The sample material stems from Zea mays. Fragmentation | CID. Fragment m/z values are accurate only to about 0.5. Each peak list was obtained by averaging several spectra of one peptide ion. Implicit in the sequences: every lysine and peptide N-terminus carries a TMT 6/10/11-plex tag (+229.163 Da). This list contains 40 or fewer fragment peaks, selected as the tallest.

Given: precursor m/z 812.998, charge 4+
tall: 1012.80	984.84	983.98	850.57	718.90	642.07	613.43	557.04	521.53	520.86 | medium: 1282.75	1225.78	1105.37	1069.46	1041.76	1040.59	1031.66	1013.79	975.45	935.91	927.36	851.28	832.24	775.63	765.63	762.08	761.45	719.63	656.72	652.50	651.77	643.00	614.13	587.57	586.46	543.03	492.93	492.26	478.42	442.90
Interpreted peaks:
b4++	442.90
y7++	520.86
b6++	557.04
y3	586.46
b7++	613.43
b8++	642.07
y16+++ or a2	656.72
b10++	718.90
y11++	765.63
b11++	775.63
b12++	832.24
y13++	850.57
y15++	935.91
y17++	1012.80
y7	1040.59
y7 isotope	1041.76
y18++	1069.46
b17++	1105.37
b7	1225.78
b8	1282.75
Peptide candidates: {"KPLSVELGPGILGNIFDGIQRPLK": 0.99}
Matched intensity: 61% | Bonds covered: 11 of 23 | Protein's organism: Zea mays